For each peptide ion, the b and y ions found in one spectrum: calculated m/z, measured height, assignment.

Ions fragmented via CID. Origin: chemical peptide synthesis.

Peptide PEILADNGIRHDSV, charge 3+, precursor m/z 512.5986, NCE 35
m/z 205.118 intensidad 5 y(2)
m/z 227.103 intensidad 37 b(2)
m/z 229.106 intensidad 1 y(4)++
m/z 307.156 intensidad 1 y(5)++
m/z 320.145 intensidad 1 y(3)
m/z 340.187 intensidad 18 b(3)
m/z 363.698 intensidad 1 y(6)++
m/z 392.209 intensidad 4 y(7)++
m/z 449.230 intensidad 75 y(8)++
m/z 453.271 intensidad 10 b(4)
m/z 457.204 intensidad 4 y(4)
m/z 506.744 intensidad 15 y(9)++
m/z 524.308 intensidad 4 b(5)
m/z 540.296 intensidad 7 b(10)++
m/z 542.263 intensidad 34 y(10)++
m/z 598.805 intensidad 42 y(11)++
m/z 608.825 intensidad 11 b(11)++
m/z 613.305 intensidad 11 y(5)
m/z 639.335 intensidad 28 b(6)
m/z 655.347 intensidad 100 y(12)++
m/z 666.339 intensidad 27 b(12)++
m/z 709.855 intensidad 13 b(13)++
m/z 719.868 intensidad 54 y(13)++
m/z 726.389 intensidad 2 y(6)
m/z 753.378 intensidad 1 b(7)
m/z 783.411 intensidad 4 y(7)
m/z 810.399 intensidad 3 b(8)
m/z 897.454 intensidad 5 y(8)
m/z 923.483 intensidad 1 b(9)
m/z 1012.481 intensidad 2 y(9)
m/z 1079.584 intensidad 2 b(10)
m/z 1083.518 intensidad 2 y(10)
m/z 1196.602 intensidad 1 y(11)

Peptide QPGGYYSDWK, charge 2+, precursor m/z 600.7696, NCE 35
m/z 226.119 intensidad 1 b(2)
m/z 333.192 intensidad 28 y(2)
m/z 340.162 intensidad 2 b(4)
m/z 431.193 intensidad 3 y(6)++
m/z 448.219 intensidad 10 y(3)
m/z 459.703 intensidad 1 y(7)++
m/z 488.214 intensidad 22 y(8)++
m/z 503.225 intensidad 1 b(5)
m/z 535.251 intensidad 44 y(4)
m/z 698.314 intensidad 100 y(5)
m/z 753.320 intensidad 1 b(7)
m/z 861.378 intensidad 11 y(6)
m/z 868.347 intensidad 11 b(8)
m/z 918.399 intensidad 1 y(7)
m/z 975.421 intensidad 9 y(8)
m/z 1054.427 intensidad 2 b(9)
m/z 1072.473 intensidad 1 y(9)

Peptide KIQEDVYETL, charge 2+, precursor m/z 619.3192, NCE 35
m/z 233.150 intensidad 32 y(2)
m/z 242.186 intensidad 2 b(2)
m/z 307.661 intensidad 1 b(5)++
m/z 357.195 intensidad 1 b(6)++
m/z 362.192 intensidad 10 y(3)
m/z 370.245 intensidad 6 b(3)
m/z 438.727 intensidad 1 b(7)++
m/z 499.287 intensidad 5 b(4)
m/z 503.248 intensidad 13 b(8)++
m/z 525.255 intensidad 36 y(4)
m/z 553.772 intensidad 100 b(9)++
m/z 614.314 intensidad 1 b(5)
m/z 624.324 intensidad 1 y(5)
m/z 713.383 intensidad 61 b(6)
m/z 739.351 intensidad 5 y(6)
m/z 868.393 intensidad 7 y(7)
m/z 876.446 intensidad 33 b(7)
m/z 996.452 intensidad 3 y(8)
m/z 1005.489 intensidad 86 b(8)
m/z 1106.536 intensidad 20 b(9)
m/z 1109.536 intensidad 1 y(9)

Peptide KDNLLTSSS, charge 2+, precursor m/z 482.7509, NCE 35
m/z 193.082 intensidad 13 y(2)
m/z 236.132 intensidad 1 b(4)++
m/z 244.129 intensidad 17 b(2)
m/z 280.114 intensidad 20 y(3)
m/z 343.198 intensidad 3 b(6)++
m/z 358.172 intensidad 4 b(3)
m/z 381.162 intensidad 63 y(4)
m/z 430.230 intensidad 28 b(8)++
m/z 471.256 intensidad 47 b(4)
m/z 494.246 intensidad 22 y(5)
m/z 584.340 intensidad 100 b(5)
m/z 607.330 intensidad 4 y(6)
m/z 685.388 intensidad 66 b(6)
m/z 721.373 intensidad 3 y(7)
m/z 772.420 intensidad 27 b(7)
m/z 836.400 intensidad 2 y(8)
m/z 859.452 intensidad 31 b(8)

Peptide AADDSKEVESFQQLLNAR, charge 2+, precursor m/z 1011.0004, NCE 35
m/z 360.199 intensidad 11 y(3)
m/z 373.135 intensidad 2 b(4)
m/z 460.167 intensidad 9 b(5)
m/z 473.212 intensidad 17 b(9)++
m/z 473.283 intensidad 17 y(4)
m/z 516.728 intensidad 1 b(10)++
m/z 586.367 intensidad 18 y(5)
m/z 588.262 intensidad 8 b(6)
m/z 590.262 intensidad 1 b(11)++
m/z 603.317 intensidad 1 y(10)++
m/z 654.291 intensidad 1 b(12)++
m/z 714.426 intensidad 24 y(6)
m/z 717.305 intensidad 25 b(7)
m/z 717.373 intensidad 25 y(12)++
m/z 718.320 intensidad 5 b(13)++
m/z 774.862 intensidad 1 b(14)++
m/z 781.420 intensidad 12 y(13)++
m/z 816.373 intensidad 42 b(8)
m/z 824.936 intensidad 69 y(14)++
m/z 831.404 intensidad 1 b(15)++
m/z 842.484 intensidad 33 y(7)
m/z 882.450 intensidad 29 y(15)++
m/z 888.426 intensidad 1 b(16)++
m/z 939.963 intensidad 12 y(16)++
m/z 945.416 intensidad 33 b(9)
m/z 975.482 intensidad 2 y(17)++
m/z 989.553 intensidad 31 y(8)
m/z 1032.448 intensidad 5 b(10)
m/z 1076.585 intensidad 97 y(9)
m/z 1179.516 intensidad 10 b(11)
m/z 1205.627 intensidad 100 y(10)
m/z 1304.696 intensidad 73 y(11)
m/z 1307.575 intensidad 9 b(12)
m/z 1433.738 intensidad 60 y(12)
m/z 1435.634 intensidad 9 b(13)
m/z 1548.718 intensidad 10 b(14)
m/z 1561.833 intensidad 5 y(13)
m/z 1648.865 intensidad 2 y(14)
m/z 1661.802 intensidad 11 b(15)
m/z 1763.892 intensidad 1 y(15)
m/z 1775.845 intensidad 4 b(16)
m/z 1846.882 intensidad 4 b(17)
m/z 1878.919 intensidad 1 y(16)

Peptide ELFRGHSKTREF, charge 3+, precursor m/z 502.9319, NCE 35
m/z 166.086 intensidad 14 y(1)
m/z 226.119 intensidad 4 y(3)++
m/z 243.134 intensidad 8 b(2)
m/z 302.166 intensidad 2 b(5)++
m/z 370.696 intensidad 59 b(6)++
m/z 384.206 intensidad 86 y(6)++
m/z 390.202 intensidad 5 b(3)
m/z 414.212 intensidad 20 b(7)++
m/z 451.230 intensidad 8 y(3)
m/z 452.735 intensidad 10 y(7)++
m/z 478.259 intensidad 40 b(8)++
m/z 481.246 intensidad 100 y(8)++
m/z 546.303 intensidad 6 b(4)
m/z 552.278 intensidad 75 y(4)
m/z 559.297 intensidad 14 y(9)++
m/z 603.325 intensidad 9 b(5)
m/z 632.831 intensidad 77 y(10)++
m/z 671.355 intensidad 60 b(11)++
m/z 680.373 intensidad 49 y(5)
m/z 689.373 intensidad 13 y(11)++
m/z 740.384 intensidad 49 b(6)
m/z 767.405 intensidad 39 y(6)
m/z 827.416 intensidad 3 b(7)

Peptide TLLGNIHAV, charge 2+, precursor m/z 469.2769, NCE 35
m/z 189.123 intensidad 1 y(2)
m/z 215.139 intensidad 42 b(2)
m/z 220.137 intensidad 1 y(4)++
m/z 277.158 intensidad 1 y(5)++
m/z 305.669 intensidad 1 y(6)++
m/z 326.182 intensidad 5 y(3)
m/z 328.223 intensidad 11 b(3)
m/z 362.211 intensidad 17 y(7)++
m/z 375.219 intensidad 1 b(7)++
m/z 385.245 intensidad 1 b(4)
m/z 410.737 intensidad 3 b(8)++
m/z 418.753 intensidad 3 y(8)++
m/z 439.266 intensidad 3 y(4)
m/z 499.287 intensidad 1 b(5)
m/z 553.309 intensidad 4 y(5)
m/z 610.331 intensidad 41 y(6)
m/z 612.372 intensidad 1 b(6)
m/z 723.415 intensidad 100 y(7)
m/z 749.430 intensidad 1 b(7)
m/z 820.468 intensidad 1 b(8)
m/z 836.499 intensidad 1 y(8)